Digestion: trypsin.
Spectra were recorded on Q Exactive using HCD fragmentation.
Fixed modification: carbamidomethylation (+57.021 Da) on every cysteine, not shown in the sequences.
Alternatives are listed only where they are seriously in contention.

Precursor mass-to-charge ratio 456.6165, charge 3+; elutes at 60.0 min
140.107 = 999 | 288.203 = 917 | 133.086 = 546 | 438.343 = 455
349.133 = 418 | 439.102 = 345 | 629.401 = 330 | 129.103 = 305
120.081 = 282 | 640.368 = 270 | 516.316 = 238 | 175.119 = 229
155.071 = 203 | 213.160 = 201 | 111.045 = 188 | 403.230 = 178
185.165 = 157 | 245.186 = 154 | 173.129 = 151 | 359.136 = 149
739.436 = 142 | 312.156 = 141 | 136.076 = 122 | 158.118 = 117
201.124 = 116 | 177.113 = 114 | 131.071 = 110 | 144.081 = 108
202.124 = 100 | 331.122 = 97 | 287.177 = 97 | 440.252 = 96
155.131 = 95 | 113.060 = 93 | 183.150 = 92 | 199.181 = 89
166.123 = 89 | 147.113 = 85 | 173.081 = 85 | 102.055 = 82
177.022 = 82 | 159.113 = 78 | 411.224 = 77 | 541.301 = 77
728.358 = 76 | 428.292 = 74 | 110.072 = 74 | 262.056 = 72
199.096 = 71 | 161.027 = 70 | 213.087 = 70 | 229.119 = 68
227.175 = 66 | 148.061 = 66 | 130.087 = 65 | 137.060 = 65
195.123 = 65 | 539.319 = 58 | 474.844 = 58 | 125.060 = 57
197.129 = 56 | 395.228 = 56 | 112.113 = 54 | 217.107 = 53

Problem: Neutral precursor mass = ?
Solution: Take the m/z, subtract 1.00728, multiply what remains by 3, and you get 1366.828 Da.

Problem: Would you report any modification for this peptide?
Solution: No, nothing to report.

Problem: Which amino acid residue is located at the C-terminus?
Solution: Residue: arginine (R).

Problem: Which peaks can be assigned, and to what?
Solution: [(288.20, "y2"), (629.40, "y5"), (640.37, "b6"), (516.32, "y4"), (175.12, "y1"), (403.23, "y3"), (173.13, "a2"), (739.44, "b7"), (312.16, "int PDV"), (201.12, "b2"), (440.25, "int KPDV"), (411.22, "int PDVV"), (541.30, "b5")]

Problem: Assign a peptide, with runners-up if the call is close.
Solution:
- SLKPDVVLLDIR (high, 99%)

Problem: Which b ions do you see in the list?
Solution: b2, b5, b6 and b7.